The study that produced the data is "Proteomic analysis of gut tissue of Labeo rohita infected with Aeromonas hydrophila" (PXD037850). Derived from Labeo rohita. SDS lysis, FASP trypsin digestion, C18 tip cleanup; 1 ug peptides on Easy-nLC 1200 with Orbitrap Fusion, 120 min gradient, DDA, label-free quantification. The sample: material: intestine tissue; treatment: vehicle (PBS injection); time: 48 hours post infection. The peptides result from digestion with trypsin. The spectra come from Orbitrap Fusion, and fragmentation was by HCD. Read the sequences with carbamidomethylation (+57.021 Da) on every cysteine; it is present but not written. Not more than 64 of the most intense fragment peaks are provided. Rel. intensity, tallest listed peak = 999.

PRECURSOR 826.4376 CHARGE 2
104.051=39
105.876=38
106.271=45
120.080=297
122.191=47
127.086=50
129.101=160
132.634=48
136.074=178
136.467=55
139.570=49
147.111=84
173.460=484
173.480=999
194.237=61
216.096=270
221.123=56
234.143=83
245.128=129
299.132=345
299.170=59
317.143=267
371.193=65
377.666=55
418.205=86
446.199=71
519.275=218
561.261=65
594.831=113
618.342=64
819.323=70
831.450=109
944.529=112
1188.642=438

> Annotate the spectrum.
{"147.111": "y1", "234.143": "y2", "519.275": "y5", "618.342": "y6", "831.450": "y8", "944.529": "y9", "1188.642": "y11", "594.831": "y11^2", "216.096": "b2", "317.143": "b3", "561.261": "b5", "129.101": "y1-18", "299.132": "b3-18", "446.199": "b4-18", "245.128": "internal FP", "120.080": "imm(F)"}

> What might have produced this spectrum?
TNTFPFLNVVN(deam)GISK (fairly confident)